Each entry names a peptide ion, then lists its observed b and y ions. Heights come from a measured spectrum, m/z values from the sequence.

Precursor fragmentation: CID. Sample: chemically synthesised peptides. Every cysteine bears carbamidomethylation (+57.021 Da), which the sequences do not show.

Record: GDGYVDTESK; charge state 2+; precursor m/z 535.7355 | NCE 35
  924.358 [30] b9
  898.415 [120] y8
  841.394 [70] y7
  837.326 [40] b8
  678.330 [1000] y6
  607.236 [40] b6
  579.262 [480] y5
  507.225 [50] y9++
  492.209 [210] b5
  464.235 [130] y4
  449.711 [70] y8++
  421.201 [20] y7++
  393.140 [180] b4
  363.187 [20] y3
  339.669 [40] y6++
  234.145 [60] y2
  230.077 [30] b3
  173.056 [30] b2

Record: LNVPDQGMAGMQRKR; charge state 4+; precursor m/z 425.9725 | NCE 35
  724.362 [80] b7
  687.840 [60] y12++
  667.341 [20] b6
  581.800 [20] y10++
  539.282 [50] b5
  529.933 [60] y14+++
  517.771 [790] y9++
  509.590 [20] b14+++
  489.260 [210] y8++
  459.315 [1000] y3
  388.221 [280] y6++
  359.711 [10] y5++
  345.516 [120] y9+++
  327.203 [190] b3
  326.509 [50] y8+++
  282.829 [40] y7+++
  228.134 [230] b2
  175.119 [50] y1

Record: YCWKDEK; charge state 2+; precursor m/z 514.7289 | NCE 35
  882.345 [100] b6
  865.387 [40] y6
  753.302 [1000] b5
  705.357 [380] y5
  638.276 [70] b4
  441.676 [50] b6++
  433.197 [130] y6++
  391.182 [80] y3
  377.155 [10] b5++
  353.182 [10] y5++
  324.101 [140] b2
  276.155 [380] y2
  260.142 [10] y4++
  147.113 [20] y1

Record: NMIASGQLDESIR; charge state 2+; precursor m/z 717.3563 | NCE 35
  1259.594 [80] b12
  1188.622 [240] y11
  1146.510 [80] b11
  1075.538 [1000] y10
  1059.478 [80] b10
  1004.501 [670] y9
  930.435 [70] b9
  917.469 [380] y8
  860.447 [130] y7
  815.408 [110] b8
  732.389 [190] y6
  702.324 [70] b7
  660.335 [90] y12++
  619.305 [260] y5
  594.815 [390] y11++
  574.265 [50] b6
  538.273 [20] y10++
  517.244 [100] b5
  504.278 [120] y4
  502.754 [20] y9++
  430.727 [30] y7++
  430.212 [120] b4
  375.235 [100] y3
  359.175 [440] b3
  288.203 [50] y2
  246.091 [100] b2

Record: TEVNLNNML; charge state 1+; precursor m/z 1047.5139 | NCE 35
  916.419 [1000] b8
  817.424 [180] y7
  785.379 [110] b7
  718.355 [60] y6
  671.336 [70] b6
  604.312 [40] y5
  557.293 [80] b5
  491.228 [30] y4
  444.209 [20] b4